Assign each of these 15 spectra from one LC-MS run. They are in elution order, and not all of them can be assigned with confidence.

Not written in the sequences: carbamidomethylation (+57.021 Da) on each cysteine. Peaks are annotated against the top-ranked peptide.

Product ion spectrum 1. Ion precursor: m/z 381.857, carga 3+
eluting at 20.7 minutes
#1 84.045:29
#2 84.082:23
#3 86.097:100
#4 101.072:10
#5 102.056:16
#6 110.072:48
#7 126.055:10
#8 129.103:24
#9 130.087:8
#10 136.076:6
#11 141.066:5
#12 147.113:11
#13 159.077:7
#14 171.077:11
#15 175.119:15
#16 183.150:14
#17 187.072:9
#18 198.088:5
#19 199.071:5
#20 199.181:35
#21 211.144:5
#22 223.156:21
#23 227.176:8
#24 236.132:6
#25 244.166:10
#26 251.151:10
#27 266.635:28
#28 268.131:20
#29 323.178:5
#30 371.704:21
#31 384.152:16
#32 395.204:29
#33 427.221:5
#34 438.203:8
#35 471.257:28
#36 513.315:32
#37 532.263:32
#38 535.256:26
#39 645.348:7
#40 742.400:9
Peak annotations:
- 86.097: immonium L/I
- 110.072: immonium H
- 532.263: y4
- 395.204: y3
- 84.045: immonium E-H2O
- 266.635: y4 2+
- 223.156: int LH-CO
- 371.704: y6 2+
- 102.056: immonium E
- 384.152: b4-H2O
- 175.119: y1
- 183.150: int PL-CO
- 251.151: int LH
- 101.072: a1
- 742.400: y6
- 187.072: int GE
- 645.348: y5
- 159.077: int GE-CO
- 136.076: immonium Y
- 211.144: int PL
- 323.178: y5 2+
- 198.088: b2-H2O
- 199.071: b2-NH3
- 427.221: y7-H2O 2+
Top candidate: QSGEPLHGYR
Match confidence: 0.99
Other candidates: none close
Modifications: none
Formula: C49H74N16O16
From protein: Transmembrane protein 214 (TMEM214, A0A671U0S2)
Taxon: Sparus aurata
Order taken from the database: Q1-E4, G8-Y9

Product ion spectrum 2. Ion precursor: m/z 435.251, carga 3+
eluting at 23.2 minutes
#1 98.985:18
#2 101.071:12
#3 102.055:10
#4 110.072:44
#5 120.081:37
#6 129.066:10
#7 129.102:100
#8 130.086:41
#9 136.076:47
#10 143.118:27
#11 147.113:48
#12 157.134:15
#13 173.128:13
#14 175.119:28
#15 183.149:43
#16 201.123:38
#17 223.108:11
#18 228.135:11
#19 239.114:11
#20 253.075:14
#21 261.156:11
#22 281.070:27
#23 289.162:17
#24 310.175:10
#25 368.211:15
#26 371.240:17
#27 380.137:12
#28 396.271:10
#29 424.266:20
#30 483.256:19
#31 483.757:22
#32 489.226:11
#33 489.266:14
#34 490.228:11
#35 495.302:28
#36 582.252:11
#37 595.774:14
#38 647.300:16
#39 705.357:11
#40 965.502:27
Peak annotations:
- 129.102: y1-H2O
- 147.113: y1
- 110.072: immonium H
- 130.086: y1-NH3
- 965.502: y8
- 483.757: y8 2+ M+1
- 483.256: y8 2+
- 368.211: y6-H2O 2+
- 101.071: immonium Q
- 102.055: immonium E
Top candidate: KPIPDEHQVLK
Match confidence: 0.60
Other candidates: none of these (confidence 0.40)

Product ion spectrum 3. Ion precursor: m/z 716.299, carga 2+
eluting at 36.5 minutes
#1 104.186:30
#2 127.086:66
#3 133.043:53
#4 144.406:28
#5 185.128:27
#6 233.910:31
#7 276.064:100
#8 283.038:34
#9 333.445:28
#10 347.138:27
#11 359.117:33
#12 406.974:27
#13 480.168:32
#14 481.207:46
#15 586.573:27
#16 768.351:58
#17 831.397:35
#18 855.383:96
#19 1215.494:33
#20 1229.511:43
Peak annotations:
- 855.383: y8
- 768.351: y7
- 133.043: immonium C(cam)
- 481.207: y4
- 1229.511: y11
Top candidate: AMCDVSSSISCSK
Match confidence: 0.90
Other candidates: none close
Modifications: only the fixed ones
Formula: C54H94N16O23S3
From protein: vitamin-K-epoxide reductase (warfarin-sensitive) (VKORC1L1, A0A671TQG5)
Taxon: Sparus aurata
Order taken from the database: A1-M2, C3-V5, S7-I9, S10-K13

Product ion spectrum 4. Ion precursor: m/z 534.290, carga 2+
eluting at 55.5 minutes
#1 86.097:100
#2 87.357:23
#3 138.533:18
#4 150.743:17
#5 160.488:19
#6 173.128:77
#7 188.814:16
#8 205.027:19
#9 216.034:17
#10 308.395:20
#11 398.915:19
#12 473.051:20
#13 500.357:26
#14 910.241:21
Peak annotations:
- 86.097: immonium L/I
- 500.357: y4
Top candidate: DPEPELLVR
Match confidence: 0.60
Other candidates: none of these (confidence 0.40)

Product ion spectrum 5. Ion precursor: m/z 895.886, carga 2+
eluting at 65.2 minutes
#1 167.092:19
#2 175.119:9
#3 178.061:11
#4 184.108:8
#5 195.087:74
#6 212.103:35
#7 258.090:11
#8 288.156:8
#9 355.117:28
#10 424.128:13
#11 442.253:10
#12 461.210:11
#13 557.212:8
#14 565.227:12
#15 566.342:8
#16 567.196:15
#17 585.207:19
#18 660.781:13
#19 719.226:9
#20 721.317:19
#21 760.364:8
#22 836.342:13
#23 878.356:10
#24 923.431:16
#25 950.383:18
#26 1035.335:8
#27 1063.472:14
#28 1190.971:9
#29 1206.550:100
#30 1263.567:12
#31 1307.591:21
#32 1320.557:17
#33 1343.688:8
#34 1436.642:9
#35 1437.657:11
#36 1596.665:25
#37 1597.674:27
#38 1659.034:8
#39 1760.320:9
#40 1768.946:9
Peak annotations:
- 1206.550: y10
- 195.087: b2
- 355.117: b3
- 1597.674: y13 M+1
- 1596.665: y13
- 1307.591: y11
- 585.207: b5
- 167.092: a2
- 923.431: y7
- 567.196: b5-H2O
- 461.210: y4
- 1437.657: y12 M+1
- 1436.642: y12
- 175.119: y1
- 760.364: y6
- 557.212: a5
Top candidate: GHCETPGEYWLGNDR
Match confidence: 0.90
Other candidates: none close
Modifications: only the fixed ones
Formula: C76H107N23O26S
From protein: Fibrinogen beta chain (fgb, A0A671UJ46)
Taxon: Sparus aurata
Order taken from the database: G1-H2, P6-E8, W10-L11, G12-D14

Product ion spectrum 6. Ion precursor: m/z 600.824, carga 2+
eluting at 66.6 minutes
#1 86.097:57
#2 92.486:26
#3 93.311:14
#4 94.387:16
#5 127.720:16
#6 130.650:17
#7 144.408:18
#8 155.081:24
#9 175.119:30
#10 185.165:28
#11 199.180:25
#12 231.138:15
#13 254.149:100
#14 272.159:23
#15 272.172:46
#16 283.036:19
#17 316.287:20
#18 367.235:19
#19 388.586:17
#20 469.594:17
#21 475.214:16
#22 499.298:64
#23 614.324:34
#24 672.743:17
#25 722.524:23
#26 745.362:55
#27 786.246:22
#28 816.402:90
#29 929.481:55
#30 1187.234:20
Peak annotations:
- 254.149: b3-H2O
- 816.402: y7
- 499.298: y4
- 86.097: immonium L/I
- 745.362: y6
- 929.481: b9
- 272.172: y2
- 614.324: y5
- 175.119: y1
- 155.081: b2-H2O
- 272.159: b3
- 367.235: b4-H2O
Top candidate: ATVLAMDQVPR
Match confidence: 0.99
Other candidates: none close
Modifications: none
Formula: C51H89N15O16S
From protein: NAD(P) transhydrogenase, mitochondrial (NNT, A0A671Y162)
Taxon: Sparus aurata
Order taken from the database: A1-V3, Q8-V9

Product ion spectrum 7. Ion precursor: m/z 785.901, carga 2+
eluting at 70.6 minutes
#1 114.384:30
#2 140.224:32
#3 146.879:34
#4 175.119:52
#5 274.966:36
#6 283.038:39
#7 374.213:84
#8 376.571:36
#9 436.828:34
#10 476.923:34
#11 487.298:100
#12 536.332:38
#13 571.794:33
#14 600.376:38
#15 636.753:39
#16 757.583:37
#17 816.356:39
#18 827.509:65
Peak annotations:
- 487.298: y4
- 374.213: y3
- 827.509: y7
- 175.119: y1
- 600.376: y5
Top candidate: (+42.01)-SNNNASNNLIIAQR
Match confidence: 0.90
Other candidates: none close
Modifications: acetylation on the N-terminus
Formula: C63H107N23O24
From protein: Guanine nucleotide-binding protein subunit gamma (si:ch211-286b5.5, A0A671TKW1)
Taxon: Sparus aurata
Order taken from the database: S1-N7, N8-L9, A12-Q13

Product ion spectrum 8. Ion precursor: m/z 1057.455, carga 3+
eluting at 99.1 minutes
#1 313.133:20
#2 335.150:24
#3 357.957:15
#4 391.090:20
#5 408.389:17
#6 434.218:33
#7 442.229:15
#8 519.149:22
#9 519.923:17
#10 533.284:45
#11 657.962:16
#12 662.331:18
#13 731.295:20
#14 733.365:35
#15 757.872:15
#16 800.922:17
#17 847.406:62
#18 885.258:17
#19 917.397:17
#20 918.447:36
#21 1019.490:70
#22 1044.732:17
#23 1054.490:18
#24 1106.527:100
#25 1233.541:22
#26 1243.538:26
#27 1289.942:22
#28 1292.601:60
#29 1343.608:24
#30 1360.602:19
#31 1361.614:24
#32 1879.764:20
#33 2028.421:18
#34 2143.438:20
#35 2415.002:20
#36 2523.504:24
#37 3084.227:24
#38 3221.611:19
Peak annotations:
- 1106.527: y10
- 1019.490: y9
- 847.406: y7
- 1292.601: y11
- 533.284: y4
- 918.447: y8
- 733.365: y6
- 434.218: y3
- 1243.538: b11-H2O
- 335.150: y2
- 1361.614: b12 M+1
- 519.149: int CDDQ
- 391.090: int CDD
- 1360.602: b12
- 662.331: y5
- 917.397: b8
Top candidate: VEVYHSDSWGTVCDDQWSTANAEVVCR
Match confidence: 0.90
Other candidates: none close
Modifications: only the fixed ones
Formula: C134H196N38O48S2
From protein: Soluble scavenger receptor cysteine-rich domain-containing protein SSC5D (LOC115573554, A0A671VY82)
Taxon: Sparus aurata
Order taken from the database: V1-S8, W9-V12, C13-Q16, C26-R27

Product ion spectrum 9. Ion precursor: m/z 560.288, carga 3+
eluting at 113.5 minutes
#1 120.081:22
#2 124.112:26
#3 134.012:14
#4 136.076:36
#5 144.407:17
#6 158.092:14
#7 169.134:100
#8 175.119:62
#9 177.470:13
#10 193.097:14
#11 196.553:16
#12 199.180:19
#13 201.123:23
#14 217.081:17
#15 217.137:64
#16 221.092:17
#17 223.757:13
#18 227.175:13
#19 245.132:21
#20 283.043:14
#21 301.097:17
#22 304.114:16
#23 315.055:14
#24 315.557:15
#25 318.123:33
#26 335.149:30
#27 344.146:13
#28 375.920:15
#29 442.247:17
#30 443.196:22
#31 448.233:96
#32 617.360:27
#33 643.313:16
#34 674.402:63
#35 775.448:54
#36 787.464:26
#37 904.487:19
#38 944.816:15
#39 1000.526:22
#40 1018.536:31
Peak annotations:
- 448.233: y3
- 217.137: a2
- 674.402: y5
- 175.119: y1
- 775.448: y6
- 318.123: y2-NH3
- 1018.536: y8
- 335.149: y2
- 201.123: int SI
- 1000.526: y8-H2O
- 443.196: b4-H2O
- 245.132: b2
- 199.180: int IL-CO
- 904.487: y7
- 217.081: int TD
- 304.114: int TDS
- 643.313: b6-H2O
- 158.092: y1-NH3
- 227.175: int IL
Top candidate: LMTDSINETILLCR
Match confidence: 0.99
Other candidates: none close
Modifications: only the fixed ones
Formula: C70H123N19O24S2
From protein: Asparagine--tRNA ligase, cytoplasmic (NARS1, A0A671V220)
Taxon: Sparus aurata
Order taken from the database: L1-M2, T3-I6

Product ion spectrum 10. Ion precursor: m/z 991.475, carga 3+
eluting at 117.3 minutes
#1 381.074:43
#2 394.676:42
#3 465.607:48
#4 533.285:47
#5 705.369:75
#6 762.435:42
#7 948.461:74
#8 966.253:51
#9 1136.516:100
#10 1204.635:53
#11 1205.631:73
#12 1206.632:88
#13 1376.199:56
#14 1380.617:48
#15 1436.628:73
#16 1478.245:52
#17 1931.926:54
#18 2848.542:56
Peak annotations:
- 1136.516: y10
- 705.369: y6
- 948.461: y8
- 1436.628: y12
- 533.285: y4
Top candidate: VEISQGGHLSPAFNVNWGMNEATVVCR
Match confidence: 0.60
Other candidates: none of these (confidence 0.40)

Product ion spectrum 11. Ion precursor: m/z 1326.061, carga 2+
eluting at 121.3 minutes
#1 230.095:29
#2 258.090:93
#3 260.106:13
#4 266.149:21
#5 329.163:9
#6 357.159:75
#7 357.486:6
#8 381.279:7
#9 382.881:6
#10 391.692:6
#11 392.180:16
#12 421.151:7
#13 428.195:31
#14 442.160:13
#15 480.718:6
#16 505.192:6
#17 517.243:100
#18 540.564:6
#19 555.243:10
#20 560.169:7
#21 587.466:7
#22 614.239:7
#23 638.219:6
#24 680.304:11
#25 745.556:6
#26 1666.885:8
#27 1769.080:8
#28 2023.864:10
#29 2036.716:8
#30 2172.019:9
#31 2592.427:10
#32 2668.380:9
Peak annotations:
- 517.243: y5
- 357.159: int PCV
- 428.195: int PCVA
- 392.180: b3
- 442.160: int YDY
- 680.304: y6
- 555.243: b4
- 421.151: int YPC
Top candidate: IYDYYQTSDQAETEYTYPCVAA
Match confidence: 0.60
Other candidates: none of these (confidence 0.40)

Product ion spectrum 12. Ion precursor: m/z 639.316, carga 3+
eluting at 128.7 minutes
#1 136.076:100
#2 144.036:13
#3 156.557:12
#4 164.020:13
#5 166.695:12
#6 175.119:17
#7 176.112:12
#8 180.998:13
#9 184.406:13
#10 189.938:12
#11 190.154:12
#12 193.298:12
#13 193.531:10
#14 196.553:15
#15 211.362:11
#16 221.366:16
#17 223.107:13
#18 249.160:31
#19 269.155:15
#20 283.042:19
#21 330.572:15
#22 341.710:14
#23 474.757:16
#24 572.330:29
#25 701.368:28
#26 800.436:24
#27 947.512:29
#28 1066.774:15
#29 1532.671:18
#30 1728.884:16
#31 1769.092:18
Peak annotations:
- 136.076: immonium Y
- 249.160: a2
- 947.512: y7
- 572.330: y4
- 701.368: y5
- 800.436: y6
- 175.119: y1
Top candidate: LYGEQSYQFVEHFLR
Match confidence: 0.90
Other candidates: none close
Modifications: none
Formula: C90H126N22O25
From protein: Serpin B6 (LOC115569725, A0A671Z2S5)
Taxon: Sparus aurata
Order taken from the database: L1-Q8, H12-L14

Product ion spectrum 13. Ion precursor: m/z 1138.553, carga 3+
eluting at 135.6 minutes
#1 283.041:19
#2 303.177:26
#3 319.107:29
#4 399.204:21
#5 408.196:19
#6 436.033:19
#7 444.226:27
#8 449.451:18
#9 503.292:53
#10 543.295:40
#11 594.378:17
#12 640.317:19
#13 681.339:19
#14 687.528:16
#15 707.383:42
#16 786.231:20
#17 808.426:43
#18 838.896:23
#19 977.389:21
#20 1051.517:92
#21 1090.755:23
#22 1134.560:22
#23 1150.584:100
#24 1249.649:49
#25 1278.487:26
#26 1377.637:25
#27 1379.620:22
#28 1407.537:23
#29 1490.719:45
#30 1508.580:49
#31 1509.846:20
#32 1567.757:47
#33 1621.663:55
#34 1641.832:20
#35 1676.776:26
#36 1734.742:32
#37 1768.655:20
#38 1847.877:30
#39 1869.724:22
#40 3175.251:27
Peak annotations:
- 1150.584: y10
- 1051.517: y9
- 503.292: y4
- 1249.649: y11
- 1567.757: y14
- 1490.719: b13
- 808.426: b7
- 707.383: y6
- 319.107: int CSA
- 1676.776: b15
- 303.177: y2
- 1377.637: b12
- 838.896: b15 2+
- 1134.560: b9
Top candidate: IITVEDHYYEGGLGEAVCSAVVNETGFTVQR
Match confidence: 0.90
Other candidates: none close
Modifications: only the fixed ones
Formula: C149H229N39O51S
From protein: Transketolase (TKT, A0A671VZ43)
Taxon: Sparus aurata
Order taken from the database: I1-H7, E10-G12, G14-E15, A16-V17, C18-A20, N23-T25, G26-F27, T28-V29, Q30-R31

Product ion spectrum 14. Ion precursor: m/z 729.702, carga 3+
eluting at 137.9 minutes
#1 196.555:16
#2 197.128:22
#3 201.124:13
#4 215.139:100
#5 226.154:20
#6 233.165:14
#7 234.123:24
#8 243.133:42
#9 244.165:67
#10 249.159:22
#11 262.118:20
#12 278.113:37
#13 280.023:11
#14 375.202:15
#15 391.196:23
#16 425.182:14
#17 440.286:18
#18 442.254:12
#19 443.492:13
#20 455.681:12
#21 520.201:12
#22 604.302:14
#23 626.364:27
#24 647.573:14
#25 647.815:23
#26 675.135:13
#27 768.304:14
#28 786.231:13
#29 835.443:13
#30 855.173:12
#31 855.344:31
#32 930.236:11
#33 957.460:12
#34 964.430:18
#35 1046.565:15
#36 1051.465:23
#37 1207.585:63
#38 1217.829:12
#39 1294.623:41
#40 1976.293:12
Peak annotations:
- 215.139: a2
- 244.165: y2
- 1207.585: y10
- 243.133: b2
- 1294.623: y11
- 278.113: int YN
- 626.364: y5
- 234.123: int NF-CO
- 647.815: y11 2+
- 391.196: int LYN
- 197.128: int PV
- 262.118: int NF
- 226.154: y2-H2O
- 440.286: y4
- 375.202: int NFI
- 425.182: int YNF
- 604.302: y10 2+
- 201.124: int IS
Top candidate: EILYNFISPEMSHWPVPK
Match confidence: 0.90
Other candidates: none close
Modifications: none
Formula: C104H151N23O27S
From protein: Complement C3-like (LOC115582848, A0A671YB48)
Taxon: Sparus aurata
Order taken from the database: E1-I2, L3-I7, P9-H13, P15-V16, P17-K18

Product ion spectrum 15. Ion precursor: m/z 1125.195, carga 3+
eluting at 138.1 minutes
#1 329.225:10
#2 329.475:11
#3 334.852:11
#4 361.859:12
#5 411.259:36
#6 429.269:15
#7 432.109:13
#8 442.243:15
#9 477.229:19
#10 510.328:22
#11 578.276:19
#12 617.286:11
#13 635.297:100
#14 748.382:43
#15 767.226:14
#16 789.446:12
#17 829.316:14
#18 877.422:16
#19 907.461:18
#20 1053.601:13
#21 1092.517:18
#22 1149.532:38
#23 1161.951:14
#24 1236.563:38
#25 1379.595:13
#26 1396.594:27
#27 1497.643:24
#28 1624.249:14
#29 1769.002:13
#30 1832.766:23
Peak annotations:
- 635.297: y6
- 748.382: y7
- 1236.563: y12
- 1149.532: y11
- 411.259: b4-H2O
- 1396.594: y13
- 1497.643: y14
- 1832.766: y17
- 510.328: b5-H2O
- 578.276: y5
- 477.229: y4
- 1092.517: y10
- 877.422: y8
- 429.269: b4
- 617.286: y6-H2O
Top candidate: TILTVNDLSIENDIGDYTCSGTNELGTNTDK
Match confidence: 0.90
Other candidates: none close
Modifications: only the fixed ones
Formula: C139H225N37O58S
From protein: Basigin (BSG, A0A671UCS6)
Taxon: Sparus aurata
Order taken from the database: T1-T4, V5-I14, G15-Y17, T22-N23, N28-K31

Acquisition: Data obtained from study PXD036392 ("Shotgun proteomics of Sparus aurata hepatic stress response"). The sample material stems from Sparus aurata. Sample details: material: liver; trial: net handling; time: 45 days. The protease used was trypsin. Acquisition was done on Q Exactive.